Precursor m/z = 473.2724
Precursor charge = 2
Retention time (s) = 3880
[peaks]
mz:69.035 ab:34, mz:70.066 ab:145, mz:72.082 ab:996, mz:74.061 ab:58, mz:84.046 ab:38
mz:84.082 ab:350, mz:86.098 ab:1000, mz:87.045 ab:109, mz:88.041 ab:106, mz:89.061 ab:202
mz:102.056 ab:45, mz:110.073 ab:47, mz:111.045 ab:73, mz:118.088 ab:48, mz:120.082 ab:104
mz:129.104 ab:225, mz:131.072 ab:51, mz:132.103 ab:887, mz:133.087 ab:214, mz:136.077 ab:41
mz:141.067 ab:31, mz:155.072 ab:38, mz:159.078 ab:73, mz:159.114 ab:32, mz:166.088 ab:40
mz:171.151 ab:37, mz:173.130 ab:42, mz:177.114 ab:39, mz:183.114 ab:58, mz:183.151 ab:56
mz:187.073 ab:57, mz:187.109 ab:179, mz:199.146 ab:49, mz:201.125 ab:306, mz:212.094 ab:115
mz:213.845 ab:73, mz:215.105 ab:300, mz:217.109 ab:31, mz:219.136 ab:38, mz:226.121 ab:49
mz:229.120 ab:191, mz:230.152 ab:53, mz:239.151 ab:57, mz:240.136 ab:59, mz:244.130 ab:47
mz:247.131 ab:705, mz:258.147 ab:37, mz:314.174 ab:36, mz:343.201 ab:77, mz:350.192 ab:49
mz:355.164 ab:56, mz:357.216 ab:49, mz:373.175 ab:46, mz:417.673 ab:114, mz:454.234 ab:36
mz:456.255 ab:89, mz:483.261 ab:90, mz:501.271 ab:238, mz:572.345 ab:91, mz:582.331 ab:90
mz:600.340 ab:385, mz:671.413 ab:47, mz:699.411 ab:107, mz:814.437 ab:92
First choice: KEGSVVVDL
Assignment confidence: 99%
Close rivals: -
Modified residues: none; Formula: C41H72N10O15; Mass error: +13.1 ppm; From protein: NAD(P) transhydrogenase, mitochondrial (NNT, Q13423); Species: Homo sapiens; Precursor neutral mass: 944.530 Da
Peak identities: 86.098 -> immonium L/I, 72.082 -> immonium V, 132.103 -> y1, 247.131 -> y2, 600.340 -> b6, 84.082 -> immonium K-NH3, 215.105 -> internal VD, 501.271 -> b5, 229.120 -> y2-H2O, 187.109 -> internal SV, 699.411 -> b7, 88.041 -> immonium D, 814.437 -> b8, 572.345 -> a6, 483.261 -> b5-H2O, 582.331 -> b6-H2O, 343.201 -> internal GSVV, 159.078 -> internal EG-CO, 240.136 -> b2-H2O, 187.073 -> internal EG, 230.152 -> a2, 199.146 -> internal VV, 226.121 -> internal GSV-H2O, 244.130 -> internal GSV, 671.413 -> a7, 373.175 -> internal EGSV, 102.056 -> immonium E, 84.046 -> immonium E-H2O, 171.151 -> internal VV-CO, 258.147 -> b2, 314.174 -> internal VVD, 159.114 -> internal SV-CO

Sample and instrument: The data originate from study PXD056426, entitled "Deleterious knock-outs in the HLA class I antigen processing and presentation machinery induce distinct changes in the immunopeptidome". Taxonomy: Homo sapiens. The study examines how knocking out single genes of the HLA class I antigen processing and presentation machinery (B2M, TAP1, TAP2, TAPBP, IRF2, PDIA3, ERAP1, GANAB, SPPL3, CANX, CALR) in isogenic HAP1 cells changes the presented immunopeptidome compared with wild type cells. Three biological replicates per clone were immunoprecipitated for HLA-I peptides and measured by DDA and DIA, alongside shotgun proteomics. Conditions of this sample: strain: HAP1; material: cultured cells; extract: HLA class I immunopeptides (W6/32 immunoprecipitation). Note that the peptides were measured with no protease digestion. MS2 spectra: HCD, acquired on Q Exactive HF.